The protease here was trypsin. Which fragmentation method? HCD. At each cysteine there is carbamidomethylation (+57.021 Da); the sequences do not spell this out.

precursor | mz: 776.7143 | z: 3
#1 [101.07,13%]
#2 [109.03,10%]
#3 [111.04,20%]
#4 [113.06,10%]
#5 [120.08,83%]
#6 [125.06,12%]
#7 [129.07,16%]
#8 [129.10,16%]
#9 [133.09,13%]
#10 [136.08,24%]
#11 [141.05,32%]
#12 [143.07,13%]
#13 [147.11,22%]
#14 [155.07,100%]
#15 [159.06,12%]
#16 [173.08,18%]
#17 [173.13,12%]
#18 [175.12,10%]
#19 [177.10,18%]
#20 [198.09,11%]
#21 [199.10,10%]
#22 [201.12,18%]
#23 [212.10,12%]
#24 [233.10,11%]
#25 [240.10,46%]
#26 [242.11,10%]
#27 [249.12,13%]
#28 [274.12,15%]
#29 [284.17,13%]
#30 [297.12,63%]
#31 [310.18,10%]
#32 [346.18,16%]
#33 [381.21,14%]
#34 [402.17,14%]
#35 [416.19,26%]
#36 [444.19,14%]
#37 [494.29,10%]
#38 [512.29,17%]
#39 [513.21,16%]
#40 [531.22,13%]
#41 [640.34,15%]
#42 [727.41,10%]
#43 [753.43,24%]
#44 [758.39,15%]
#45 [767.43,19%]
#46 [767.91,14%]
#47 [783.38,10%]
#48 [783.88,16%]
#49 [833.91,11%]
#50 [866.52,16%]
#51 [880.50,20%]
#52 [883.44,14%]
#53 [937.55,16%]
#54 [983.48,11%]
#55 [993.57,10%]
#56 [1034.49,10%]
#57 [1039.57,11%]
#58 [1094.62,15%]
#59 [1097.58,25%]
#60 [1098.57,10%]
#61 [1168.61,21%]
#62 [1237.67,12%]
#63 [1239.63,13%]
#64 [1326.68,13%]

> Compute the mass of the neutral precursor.
It comes to 2327.121 Da, via (m/z − 1.00728) × 3.

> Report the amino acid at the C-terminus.
Lysine, i.e. K.

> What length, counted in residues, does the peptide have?
21 residues in total.

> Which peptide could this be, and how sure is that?
(-17.03)-QQGFSLEQTSAACALLQDLHK
ID confidence: 99%
Other possibilities: nothing close

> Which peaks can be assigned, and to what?
| m/z | ion |
|---|---|
| 120.08 | imm F |
| 297.12 | b3 |
| 240.10 | b2 |
| 416.19 | a4 |
| 1097.58 | y9 |
| 753.43 | y6 |
| 147.11 | y1 |
| 1168.61 | y10 |
| 512.29 | y4 |
| 129.10 | y1-18 |
| 937.55 | y8 |
| 866.52 | y7 |
| 513.21 | b5-18 |
| 640.34 | y5 |
| 444.19 | b4 |
| 284.17 | y2 |
| 1326.68 | y12 |
| 101.07 | imm Q |
| 531.22 | b5 |
| 1239.63 | y11 |
| 212.10 | a2 |
| 833.91 | y15-18^2+ |

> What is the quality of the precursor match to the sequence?
Computed m/z 776.7145, giving -0.2 ppm error.

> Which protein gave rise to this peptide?
Cilia- and flagella-associated protein 119 (CFAP119, A1A4V9), residues 133 to 153.

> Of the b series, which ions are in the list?
b2, b3, b4 and b5.